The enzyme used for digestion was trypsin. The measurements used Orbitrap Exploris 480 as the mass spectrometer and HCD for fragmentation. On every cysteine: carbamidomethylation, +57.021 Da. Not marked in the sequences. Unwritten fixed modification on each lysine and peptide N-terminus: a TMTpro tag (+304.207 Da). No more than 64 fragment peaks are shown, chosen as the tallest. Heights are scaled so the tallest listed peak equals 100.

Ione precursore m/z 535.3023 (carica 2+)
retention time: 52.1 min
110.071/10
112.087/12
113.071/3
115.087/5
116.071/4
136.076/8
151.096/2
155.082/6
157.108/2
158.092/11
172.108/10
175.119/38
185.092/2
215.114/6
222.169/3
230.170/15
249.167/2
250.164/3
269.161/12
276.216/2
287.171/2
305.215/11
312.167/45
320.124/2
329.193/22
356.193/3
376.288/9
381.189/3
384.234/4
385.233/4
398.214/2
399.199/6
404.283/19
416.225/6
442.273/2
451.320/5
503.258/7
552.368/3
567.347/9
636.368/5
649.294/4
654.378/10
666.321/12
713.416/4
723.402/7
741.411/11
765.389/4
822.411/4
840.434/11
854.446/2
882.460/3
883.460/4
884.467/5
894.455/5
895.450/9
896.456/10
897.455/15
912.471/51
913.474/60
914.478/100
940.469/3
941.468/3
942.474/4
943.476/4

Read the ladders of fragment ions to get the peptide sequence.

The precursor at m/z 535.3023 with charge 2+ has a neutral mass of 1068.590 Da.

y series, reading in from the C-terminus, initial value water plus a proton (19.018):
y1 175.119: +156.101 = R
y3 329.193: +154.074 = maybe G + P; order not shown
y4 416.225: +87.032 = S
y5 503.258: +87.033 = S
y6 666.321: +163.063 = Y
Final y -> MH+: 403.28 = V with the terminal +304.21

b fragments, read from the N-terminus, starting with one proton (1.007):
b1 404.283: +403.276 = V with the terminal +304.21
b2 567.347: +163.064 = Y
b3 654.378: +87.031 = S
b4 741.411: +87.033 = S
Last b -> MH+ - H2O (whole peptide): 310.18 = a stretch of undetermined residues

Reading, N- to C-terminus: VYSS[154.074]R (unresolved stretches are given as masses).

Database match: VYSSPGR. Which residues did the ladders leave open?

PG weighs 154.074, for the gap of 154.074.
Total: 1068.589 Da calculated, 1068.590 Da from the precursor.

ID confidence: very high
Ions assigned: 175.119 = y1; 329.193 = y3; 416.225 = y4; 503.258 = y5; 666.321 = y6; 404.283 = b1; 567.347 = b2; 654.378 = b3; 741.411 = b4; 157.108 = y1-18; 158.092 = y1-17; 215.114 = y2-17; 312.167 = y3-17; 398.214 = y4-18; 399.199 = y4-17; 649.294 = y6-17; 636.368 = b3-18; 723.402 = b4-18; 376.288 = a1; 713.416 = a4; 112.087 = imm(R-17); 136.076 = imm(Y); 305.215 = whole tag